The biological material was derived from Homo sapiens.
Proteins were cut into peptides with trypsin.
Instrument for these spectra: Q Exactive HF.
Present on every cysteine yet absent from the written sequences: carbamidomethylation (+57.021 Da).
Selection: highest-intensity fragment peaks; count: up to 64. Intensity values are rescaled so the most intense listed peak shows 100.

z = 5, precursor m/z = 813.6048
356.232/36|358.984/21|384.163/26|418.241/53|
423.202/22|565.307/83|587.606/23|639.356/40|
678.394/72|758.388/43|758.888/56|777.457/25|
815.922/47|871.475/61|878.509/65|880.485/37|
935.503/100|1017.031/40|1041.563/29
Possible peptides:
1. AK(+42.01)NPWPNVDAHSGVLLQYYGMTEMNYYTVLFGVSR isolated at M+1: 50%
2. something else: 50%
Peaks accounted for: 418.241 (y_4) | 423.202 (int VDAH) | 565.307 (y_5) | 678.394 (y_6) | 777.457 (y_7) | 878.509 (y_8) | 1017.031 (b_18^2+) | 1041.563 (y_9)